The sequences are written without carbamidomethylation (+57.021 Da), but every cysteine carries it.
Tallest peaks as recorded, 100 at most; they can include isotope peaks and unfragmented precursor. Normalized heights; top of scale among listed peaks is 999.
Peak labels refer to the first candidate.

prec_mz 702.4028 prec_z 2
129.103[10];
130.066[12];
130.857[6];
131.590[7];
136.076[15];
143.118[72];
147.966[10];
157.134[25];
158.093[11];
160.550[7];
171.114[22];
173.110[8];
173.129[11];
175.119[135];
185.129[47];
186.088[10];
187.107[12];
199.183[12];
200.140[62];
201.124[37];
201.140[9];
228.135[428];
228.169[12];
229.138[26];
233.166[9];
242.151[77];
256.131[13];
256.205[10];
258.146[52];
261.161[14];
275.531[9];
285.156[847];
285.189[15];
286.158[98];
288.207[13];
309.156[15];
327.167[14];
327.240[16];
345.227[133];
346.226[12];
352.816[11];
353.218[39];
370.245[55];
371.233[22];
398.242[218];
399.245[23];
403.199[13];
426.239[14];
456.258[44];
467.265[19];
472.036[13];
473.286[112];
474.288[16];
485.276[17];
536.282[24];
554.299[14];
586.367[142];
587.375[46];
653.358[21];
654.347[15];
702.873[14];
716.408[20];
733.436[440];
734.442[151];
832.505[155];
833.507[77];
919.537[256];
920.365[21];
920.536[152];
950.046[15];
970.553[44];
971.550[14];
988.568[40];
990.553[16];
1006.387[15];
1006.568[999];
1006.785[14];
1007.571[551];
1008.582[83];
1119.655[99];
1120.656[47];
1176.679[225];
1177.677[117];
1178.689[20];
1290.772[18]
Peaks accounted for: 143.118 LG-CO internal, 158.093 y1-NH3, 171.114 LG internal, 173.129 IS-CO internal, 175.119 y1, 186.088 QG internal, 187.107 SV internal, 200.140 a2, 201.124 IS internal, 228.135 b2, 229.138 b2 13C, 233.166 FL-CO internal, 242.151 LQ internal, 258.146 GIS internal, 261.161 FL internal, 285.156 b3, 286.158 b3 13C, 288.207 y2, 345.227 y3, 370.245 a4, 398.242 b4, 399.245 b4 13C, 456.258 y4-NH3, 467.265 b5-H2O, 473.286 y4, 474.288 y4 13C, 485.276 b5, 554.299 b6-H2O, 586.367 y5, 587.375 y5 13C, 653.358 b7-H2O, 716.408 y6-NH3, 733.436 y6, 734.442 y6 13C, 832.505 y7, 833.507 y7 13C, 919.537 y8, 920.536 y8 13C, 988.568 y9-H2O, 1006.568 y9, 1007.571 y9 13C, 1008.582 y9 13C2, 1119.655 y10, 1120.656 y10 13C, 1176.679 y11, 1177.677 y11 13C, 1178.689 y11 13C2
Top candidate: [+43.0058]-ALGISSVFLQGLR
P(correct): 0.85
Runners-up: nothing close
Molecular formula: C63H106N18O18
Intensity explained: 91%
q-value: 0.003
Protein: Phakinin (BFSP2, Q13515)
Position in protein: 77-89
Stretches of unproven order: A1-L2

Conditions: Sample from Homo sapiens. Protease for the digest: trypsin. Peptides were fragmented with HCD and the spectra were recorded on Q Exactive.